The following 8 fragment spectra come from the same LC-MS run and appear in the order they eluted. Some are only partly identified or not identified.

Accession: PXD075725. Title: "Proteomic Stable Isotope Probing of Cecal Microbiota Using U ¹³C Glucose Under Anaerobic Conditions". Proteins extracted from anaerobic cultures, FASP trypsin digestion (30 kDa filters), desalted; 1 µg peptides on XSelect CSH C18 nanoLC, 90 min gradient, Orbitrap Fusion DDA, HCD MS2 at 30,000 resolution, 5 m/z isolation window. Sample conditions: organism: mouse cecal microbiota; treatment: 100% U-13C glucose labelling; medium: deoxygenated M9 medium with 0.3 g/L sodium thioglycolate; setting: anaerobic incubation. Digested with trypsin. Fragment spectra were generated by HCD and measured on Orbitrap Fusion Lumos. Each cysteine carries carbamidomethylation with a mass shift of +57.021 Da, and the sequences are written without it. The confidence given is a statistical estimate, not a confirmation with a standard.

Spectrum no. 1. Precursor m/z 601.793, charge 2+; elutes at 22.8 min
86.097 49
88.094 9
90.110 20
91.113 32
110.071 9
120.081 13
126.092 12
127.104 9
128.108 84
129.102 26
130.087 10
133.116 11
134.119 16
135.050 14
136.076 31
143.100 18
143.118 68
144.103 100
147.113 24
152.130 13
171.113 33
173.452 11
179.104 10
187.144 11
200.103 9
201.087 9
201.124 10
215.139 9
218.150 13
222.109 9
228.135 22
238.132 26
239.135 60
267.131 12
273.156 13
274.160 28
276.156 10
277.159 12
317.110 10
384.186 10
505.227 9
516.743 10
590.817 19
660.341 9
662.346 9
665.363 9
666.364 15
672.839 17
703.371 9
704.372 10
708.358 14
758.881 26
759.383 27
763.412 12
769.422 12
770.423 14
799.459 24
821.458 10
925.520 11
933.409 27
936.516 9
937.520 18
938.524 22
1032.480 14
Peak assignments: 129.10 -> y1-H2O, 130.09 -> y1-NH3, 143.12 -> a2, 147.11 -> y1, 171.11 -> b2, 505.23 -> y5, 516.74 -> y10^2, 933.41 -> y9, 1032.48 -> y10
Suggested sequence: AVVGANWGDEGK
Confidence: strong, 90%

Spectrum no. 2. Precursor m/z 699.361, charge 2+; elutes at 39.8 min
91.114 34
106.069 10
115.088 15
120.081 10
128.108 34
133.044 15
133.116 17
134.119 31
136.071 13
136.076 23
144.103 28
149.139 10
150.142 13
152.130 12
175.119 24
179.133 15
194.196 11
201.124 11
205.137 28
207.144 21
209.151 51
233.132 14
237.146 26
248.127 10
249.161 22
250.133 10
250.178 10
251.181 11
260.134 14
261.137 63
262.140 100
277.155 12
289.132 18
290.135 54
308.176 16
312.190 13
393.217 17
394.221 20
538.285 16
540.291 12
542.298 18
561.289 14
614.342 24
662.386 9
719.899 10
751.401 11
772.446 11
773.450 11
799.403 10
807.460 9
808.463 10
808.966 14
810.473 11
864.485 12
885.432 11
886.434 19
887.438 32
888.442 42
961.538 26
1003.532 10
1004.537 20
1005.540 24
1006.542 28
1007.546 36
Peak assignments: 133.04 -> imm. C(cam), 136.08 -> imm. Y, 175.12 -> y1, 249.16 -> a2, 277.16 -> b2, 540.29 -> y4-NH3, 561.29 -> y9^2, 614.34 -> y5, 751.40 -> y6, 864.49 -> y7, 961.54 -> y8
Suggested sequence: YICPLHGPVWR
Confidence: strong, 90%

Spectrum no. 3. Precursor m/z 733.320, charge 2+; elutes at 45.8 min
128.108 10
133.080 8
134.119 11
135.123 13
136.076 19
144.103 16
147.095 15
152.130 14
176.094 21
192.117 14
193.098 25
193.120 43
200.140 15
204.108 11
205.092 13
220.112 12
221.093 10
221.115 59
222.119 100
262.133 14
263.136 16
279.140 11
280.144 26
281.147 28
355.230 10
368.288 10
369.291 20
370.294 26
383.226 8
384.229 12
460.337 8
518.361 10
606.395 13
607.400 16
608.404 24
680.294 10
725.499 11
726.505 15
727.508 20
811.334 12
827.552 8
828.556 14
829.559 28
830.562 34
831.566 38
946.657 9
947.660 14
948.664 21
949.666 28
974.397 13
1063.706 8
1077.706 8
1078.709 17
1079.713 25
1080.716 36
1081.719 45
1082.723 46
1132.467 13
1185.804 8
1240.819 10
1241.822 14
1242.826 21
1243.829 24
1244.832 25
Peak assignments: 136.08 -> imm. Y, 193.10 -> a2, 221.09 -> b2, 680.29 -> y6, 811.33 -> y7, 974.40 -> y8, 1132.47 -> y10
Suggested sequence: GYISAYMATDMDK
Confidence: strong, 90%

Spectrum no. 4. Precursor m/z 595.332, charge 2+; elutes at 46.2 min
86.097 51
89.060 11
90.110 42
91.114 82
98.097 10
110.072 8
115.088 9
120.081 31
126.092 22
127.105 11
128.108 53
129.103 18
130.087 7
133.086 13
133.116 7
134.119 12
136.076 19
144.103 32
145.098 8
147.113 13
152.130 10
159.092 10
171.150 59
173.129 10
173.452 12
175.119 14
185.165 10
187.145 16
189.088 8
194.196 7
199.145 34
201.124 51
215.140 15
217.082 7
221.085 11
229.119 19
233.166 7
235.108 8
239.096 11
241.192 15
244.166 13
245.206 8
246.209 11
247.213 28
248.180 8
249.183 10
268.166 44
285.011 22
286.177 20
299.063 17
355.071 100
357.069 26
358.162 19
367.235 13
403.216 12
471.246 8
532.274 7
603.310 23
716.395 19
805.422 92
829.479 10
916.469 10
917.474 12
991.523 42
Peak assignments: 86.10 -> imm. L/I, 120.08 -> imm. F, 171.15 -> a2, 175.12 -> y1, 199.15 -> b2, 268.17 -> b3-H2O, 286.18 -> b3, 367.24 -> b4-H2O, 403.22 -> y7^2, 805.42 -> y7, 991.52 -> y9
Suggested sequence: VVSVPSEGLFR
Confidence: strong, 90%

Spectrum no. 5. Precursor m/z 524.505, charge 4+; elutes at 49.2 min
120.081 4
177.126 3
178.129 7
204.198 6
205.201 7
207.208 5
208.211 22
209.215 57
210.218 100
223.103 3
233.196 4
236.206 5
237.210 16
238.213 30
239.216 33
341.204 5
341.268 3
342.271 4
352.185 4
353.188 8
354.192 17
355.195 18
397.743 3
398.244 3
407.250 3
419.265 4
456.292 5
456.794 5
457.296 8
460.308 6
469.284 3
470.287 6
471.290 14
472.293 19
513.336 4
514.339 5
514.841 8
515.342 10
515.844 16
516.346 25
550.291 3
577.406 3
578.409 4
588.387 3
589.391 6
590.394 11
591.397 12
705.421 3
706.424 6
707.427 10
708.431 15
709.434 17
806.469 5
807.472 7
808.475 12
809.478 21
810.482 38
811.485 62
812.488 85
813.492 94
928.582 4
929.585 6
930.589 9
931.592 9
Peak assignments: 120.08 -> imm. F, 550.29 -> y9^2
Suggested sequence: TGEYFDSPVTIGHMHYLK
Confidence: weak, 60%

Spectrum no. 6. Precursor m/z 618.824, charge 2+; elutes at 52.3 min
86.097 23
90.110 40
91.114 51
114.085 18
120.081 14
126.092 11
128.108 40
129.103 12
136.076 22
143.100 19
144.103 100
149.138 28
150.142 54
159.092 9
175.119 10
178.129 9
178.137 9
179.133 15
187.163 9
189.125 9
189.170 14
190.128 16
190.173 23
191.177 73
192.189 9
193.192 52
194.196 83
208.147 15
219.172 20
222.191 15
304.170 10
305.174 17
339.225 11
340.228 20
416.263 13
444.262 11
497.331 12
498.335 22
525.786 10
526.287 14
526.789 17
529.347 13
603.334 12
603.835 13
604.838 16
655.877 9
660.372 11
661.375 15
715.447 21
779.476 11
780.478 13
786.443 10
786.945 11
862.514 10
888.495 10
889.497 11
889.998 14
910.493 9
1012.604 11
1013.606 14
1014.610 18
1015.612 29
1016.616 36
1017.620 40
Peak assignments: 86.10 -> imm. L/I, 120.08 -> imm. F, 175.12 -> y1, 416.26 -> y4, 529.35 -> y5, 715.45 -> y7, 862.51 -> y8
Suggested sequence: VDCFSVIGIAR
Confidence: strong, 90%

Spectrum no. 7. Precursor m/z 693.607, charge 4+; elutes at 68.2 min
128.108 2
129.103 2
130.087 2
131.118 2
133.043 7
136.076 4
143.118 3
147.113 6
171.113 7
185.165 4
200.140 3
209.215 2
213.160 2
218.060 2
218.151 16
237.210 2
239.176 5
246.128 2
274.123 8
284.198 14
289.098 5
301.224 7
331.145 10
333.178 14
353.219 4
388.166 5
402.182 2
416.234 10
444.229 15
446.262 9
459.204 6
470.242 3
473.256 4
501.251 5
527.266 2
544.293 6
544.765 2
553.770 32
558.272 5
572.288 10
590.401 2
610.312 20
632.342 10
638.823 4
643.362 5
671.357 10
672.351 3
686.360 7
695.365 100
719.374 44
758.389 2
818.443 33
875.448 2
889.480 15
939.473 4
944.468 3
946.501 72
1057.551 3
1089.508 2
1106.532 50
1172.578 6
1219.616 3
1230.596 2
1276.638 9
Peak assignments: 129.10 -> y1-H2O, 130.09 -> y1-NH3, 133.04 -> imm. C(cam), 136.08 -> imm. Y, 147.11 -> y1, 185.17 -> a2, 213.16 -> b2, 284.20 -> b3, 470.24 -> y8^2, 939.47 -> y8, 1230.60 -> y11
Suggested sequence: VIAEAEAYNGPSLIIGYAPCELHGVK
Confidence: weak, 60%

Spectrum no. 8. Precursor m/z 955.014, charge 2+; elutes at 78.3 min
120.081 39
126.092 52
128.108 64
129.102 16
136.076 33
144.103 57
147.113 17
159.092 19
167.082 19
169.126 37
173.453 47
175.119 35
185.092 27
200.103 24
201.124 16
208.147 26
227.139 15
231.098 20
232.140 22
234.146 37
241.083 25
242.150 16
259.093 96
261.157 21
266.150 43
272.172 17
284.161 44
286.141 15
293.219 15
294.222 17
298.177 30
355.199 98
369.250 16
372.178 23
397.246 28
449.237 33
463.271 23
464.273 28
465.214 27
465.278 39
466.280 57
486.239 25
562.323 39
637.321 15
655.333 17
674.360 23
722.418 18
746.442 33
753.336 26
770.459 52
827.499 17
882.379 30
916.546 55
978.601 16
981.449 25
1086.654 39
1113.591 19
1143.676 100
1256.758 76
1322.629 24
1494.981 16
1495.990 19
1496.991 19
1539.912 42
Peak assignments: 175.12 -> y1, 200.10 -> b2, 272.17 -> y2, 1113.59 -> y10
Suggested sequence: AQLPCLLTALAELNEPR
Confidence: strong, 90%